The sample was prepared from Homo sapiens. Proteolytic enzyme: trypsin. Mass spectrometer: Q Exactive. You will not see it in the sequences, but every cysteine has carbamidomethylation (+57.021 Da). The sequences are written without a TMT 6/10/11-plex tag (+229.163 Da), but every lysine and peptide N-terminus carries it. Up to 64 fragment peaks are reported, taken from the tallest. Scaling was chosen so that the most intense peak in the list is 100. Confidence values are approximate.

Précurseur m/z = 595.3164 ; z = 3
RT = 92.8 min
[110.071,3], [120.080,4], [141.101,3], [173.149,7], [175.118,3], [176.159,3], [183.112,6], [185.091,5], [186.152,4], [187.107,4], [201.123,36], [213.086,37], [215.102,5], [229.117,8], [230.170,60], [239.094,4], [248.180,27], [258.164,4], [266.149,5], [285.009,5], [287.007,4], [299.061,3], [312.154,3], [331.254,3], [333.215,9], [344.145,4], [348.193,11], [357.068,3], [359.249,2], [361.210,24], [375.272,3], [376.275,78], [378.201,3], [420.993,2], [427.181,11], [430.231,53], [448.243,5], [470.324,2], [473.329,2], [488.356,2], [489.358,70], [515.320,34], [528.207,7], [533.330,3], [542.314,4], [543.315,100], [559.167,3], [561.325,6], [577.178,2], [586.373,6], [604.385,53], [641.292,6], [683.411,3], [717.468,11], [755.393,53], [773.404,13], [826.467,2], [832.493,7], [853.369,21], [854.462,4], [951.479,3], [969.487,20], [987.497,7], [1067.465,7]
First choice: MS(ph)LPDVDLDLK
Confidence: 99%
Formula: C70[13C]8H133N14[15N]2O26PS | Theoretical neutral mass: 1782.9244 Da | Matched intensity: 78% | Bonds covered: 9 of 10 | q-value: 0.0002 | Protein match: Neuroblast differentiation-associated protein AHNAK (AHNAK, Q09666) | Position in protein: 1067-1077 | Measured neutral mass: 1782.927 Da | Order not shown by the fragments: P4-D5
What each peak is: int. PD-CO (185.09), int. DV-CO (187.11), int. DL-CO (201.12), int. PD (213.09), int. DV (215.10), int. DL (229.12), whole tag (230.17), int. PDV (312.15), a1 (333.22), int. DLD (344.15), y1-NH3 (359.25), b1 (361.21), y1 (376.28), int. PDVD (427.18), b2-H3PO4 (430.23), y2 (489.36), b2 (528.21), b3-H3PO4 (543.32), y3-H2O (586.37), y3 (604.39), b3 (641.29), y4 (717.47), b5-H3PO4 (755.39), y5 (832.49), b5 (853.37), b6-H3PO4 (854.46), b7-H3PO4 (969.49), b7 (1067.47)